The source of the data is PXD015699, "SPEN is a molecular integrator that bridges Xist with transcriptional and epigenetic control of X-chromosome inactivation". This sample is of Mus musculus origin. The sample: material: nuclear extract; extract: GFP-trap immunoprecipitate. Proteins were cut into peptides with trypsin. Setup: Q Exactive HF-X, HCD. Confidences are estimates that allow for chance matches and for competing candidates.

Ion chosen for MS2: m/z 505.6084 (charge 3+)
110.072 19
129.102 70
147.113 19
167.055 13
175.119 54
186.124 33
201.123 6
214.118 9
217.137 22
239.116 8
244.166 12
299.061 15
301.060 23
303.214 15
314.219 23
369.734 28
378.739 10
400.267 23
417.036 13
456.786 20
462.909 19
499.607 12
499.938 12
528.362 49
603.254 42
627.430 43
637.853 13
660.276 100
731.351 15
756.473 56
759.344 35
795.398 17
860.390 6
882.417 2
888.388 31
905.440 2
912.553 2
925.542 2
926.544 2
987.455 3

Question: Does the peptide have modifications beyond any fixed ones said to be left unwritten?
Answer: No, none to report.

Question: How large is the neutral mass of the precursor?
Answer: 1513.803 Da [(m/z − 1.00728) × 3].

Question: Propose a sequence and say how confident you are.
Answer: RMEADGVEVKRPK, probability 0.99

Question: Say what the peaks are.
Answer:
129.10: y1-H2O+
147.11: y1+
244.17: y2+
314.22: y5++
369.73: y6-H2O++
378.74: y6++
400.27: y3+
456.79: y8++
499.61: precursor-H2O+++
499.94: precursor-NH3+++
528.36: y4+
603.25: b5+
627.43: y5+
660.28: b6+
731.35: a7+
756.47: y6+
759.34: b7+
860.39: a8+
888.39: b8+
987.46: b9+

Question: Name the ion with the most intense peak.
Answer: The peak at m/z 660.276 is assigned to b6+, which represents the first 6 residues (RMEADG), charge 1+.